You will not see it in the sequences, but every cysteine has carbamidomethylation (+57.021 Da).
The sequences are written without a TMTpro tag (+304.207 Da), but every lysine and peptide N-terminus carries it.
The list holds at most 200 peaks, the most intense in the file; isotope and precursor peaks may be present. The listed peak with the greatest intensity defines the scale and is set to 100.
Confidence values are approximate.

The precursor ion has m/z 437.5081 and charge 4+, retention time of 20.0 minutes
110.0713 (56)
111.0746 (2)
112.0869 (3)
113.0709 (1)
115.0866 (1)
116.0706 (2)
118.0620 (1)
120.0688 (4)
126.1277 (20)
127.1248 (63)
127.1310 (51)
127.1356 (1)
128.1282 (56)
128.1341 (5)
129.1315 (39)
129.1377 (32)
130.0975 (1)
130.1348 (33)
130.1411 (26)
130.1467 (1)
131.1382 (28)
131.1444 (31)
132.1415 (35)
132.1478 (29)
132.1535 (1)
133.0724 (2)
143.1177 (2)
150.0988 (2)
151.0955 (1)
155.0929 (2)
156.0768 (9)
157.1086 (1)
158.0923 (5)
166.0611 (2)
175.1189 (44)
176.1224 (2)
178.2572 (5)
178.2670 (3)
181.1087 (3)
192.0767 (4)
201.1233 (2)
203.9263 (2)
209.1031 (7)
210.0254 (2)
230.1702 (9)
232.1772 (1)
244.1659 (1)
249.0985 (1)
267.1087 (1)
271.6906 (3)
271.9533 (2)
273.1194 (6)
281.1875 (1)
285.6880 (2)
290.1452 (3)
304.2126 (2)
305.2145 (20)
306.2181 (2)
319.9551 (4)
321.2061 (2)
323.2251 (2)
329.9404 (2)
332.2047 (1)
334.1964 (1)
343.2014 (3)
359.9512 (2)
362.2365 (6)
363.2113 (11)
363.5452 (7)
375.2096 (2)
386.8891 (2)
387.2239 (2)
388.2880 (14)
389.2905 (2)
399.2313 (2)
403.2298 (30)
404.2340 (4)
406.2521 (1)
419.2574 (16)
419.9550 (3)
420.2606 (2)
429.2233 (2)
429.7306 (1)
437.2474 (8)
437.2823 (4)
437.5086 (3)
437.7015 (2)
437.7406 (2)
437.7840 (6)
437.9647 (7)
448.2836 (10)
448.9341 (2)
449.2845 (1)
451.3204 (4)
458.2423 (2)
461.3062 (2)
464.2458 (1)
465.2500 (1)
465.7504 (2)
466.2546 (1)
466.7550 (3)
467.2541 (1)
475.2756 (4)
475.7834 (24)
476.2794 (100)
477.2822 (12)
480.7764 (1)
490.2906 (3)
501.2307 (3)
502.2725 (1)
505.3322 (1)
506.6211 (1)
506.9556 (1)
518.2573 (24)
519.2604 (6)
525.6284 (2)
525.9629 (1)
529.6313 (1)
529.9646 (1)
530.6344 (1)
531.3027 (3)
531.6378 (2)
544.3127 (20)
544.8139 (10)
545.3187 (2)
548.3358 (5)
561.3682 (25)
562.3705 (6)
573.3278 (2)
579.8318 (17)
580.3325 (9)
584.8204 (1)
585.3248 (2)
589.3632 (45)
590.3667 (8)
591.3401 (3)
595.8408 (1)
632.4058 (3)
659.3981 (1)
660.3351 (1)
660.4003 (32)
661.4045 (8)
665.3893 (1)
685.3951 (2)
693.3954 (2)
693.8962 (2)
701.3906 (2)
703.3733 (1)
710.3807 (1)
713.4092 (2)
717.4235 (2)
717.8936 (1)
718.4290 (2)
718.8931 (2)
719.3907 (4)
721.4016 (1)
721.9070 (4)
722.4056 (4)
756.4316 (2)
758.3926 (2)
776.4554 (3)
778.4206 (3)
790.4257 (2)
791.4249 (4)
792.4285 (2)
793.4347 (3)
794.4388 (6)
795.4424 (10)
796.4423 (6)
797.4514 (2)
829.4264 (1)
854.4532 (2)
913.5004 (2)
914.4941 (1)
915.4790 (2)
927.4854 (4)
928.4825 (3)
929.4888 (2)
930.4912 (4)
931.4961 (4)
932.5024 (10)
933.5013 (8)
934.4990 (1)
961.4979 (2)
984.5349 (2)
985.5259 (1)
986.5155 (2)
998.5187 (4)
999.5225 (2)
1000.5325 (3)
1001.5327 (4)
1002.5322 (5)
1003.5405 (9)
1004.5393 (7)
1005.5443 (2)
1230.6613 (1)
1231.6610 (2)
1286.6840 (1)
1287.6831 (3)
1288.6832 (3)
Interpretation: GGGIAHKDLDR
How sure: 0.99
Monoisotopic mass: 1746.0034 Da
Precursor mass error: -0.0 ppm
Intensity explained: 74%
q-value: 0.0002
Taxon: Mus musculus
Precursor neutral mass: 1746.003 Da
Residues the ladder does not order: none
Ion assignments:
y1 175.1189
y2 290.1452
y3 403.2298
y4 518.2573
y5^2+ 475.7834
y6^2+ 544.3127
y6^3+ 363.2113
y7^2+ 579.8318
y7^3+ 386.8891
y10^2+ 693.3954
b1 362.2365
b2 419.2574
b3 476.2794
b4 589.3632
b5 660.4003
b6^2+ 399.2313
b8^3+ 448.9341
y1-H2O 157.1086
y1-NH3 158.0923
y2-NH3 273.1194
y4-NH3 501.2307
a3 448.2836
a4 561.3682
a5 632.4058
parent^4+ 437.5086
int AH-CO 181.1087
int AH 209.1031
int KD 548.3358
int HKD 685.3951
int AHKD 756.4316
H immonium 110.0713
R-NH3 immonium 112.0869
cleaved tag 305.2145
reporter 126.1277
reporter 127.1248
reporter 127.1310
reporter 127.1356
reporter 128.1282
reporter 128.1341
reporter 129.1315
reporter 129.1377
reporter 130.1348
reporter 130.1411
reporter 130.1467
reporter 131.1382
reporter 131.1444
reporter 132.1415
reporter 132.1478
reporter 132.1535
H immonium 13C 111.0746
y1 13C 176.1224
cleaved tag 13C 306.2181
y6^3+ 13C 363.5452
y7^3+ 13C 387.2239
y3 13C 404.2340
b2 13C 420.2606
a3 13C 449.2845
b3 13C 477.2822
y4 13C 519.2604
y6^2+ 13C 544.8139
y6^2+ 13C2 545.3187
a4 13C 562.3705
y7^2+ 13C 580.3325
b4 13C 590.3667
b5 13C 661.4045
y10^2+ 13C 693.8962

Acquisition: Source species: Mus musculus. The study asks how mutant CHCHD10 drives metabolic rewiring and the mitochondrial integrated stress response in the heart before bioenergetic failure. Heart tissue from CHCHD10 knock-in mutant mice and wild-type controls was profiled by proteomics. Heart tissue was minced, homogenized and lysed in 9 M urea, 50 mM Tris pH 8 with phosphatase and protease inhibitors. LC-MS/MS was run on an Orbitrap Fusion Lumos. The sample: material: heart. The protease used was trypsin. Mass spectrometer: Orbitrap Fusion Lumos. Fragmentation method: HCD.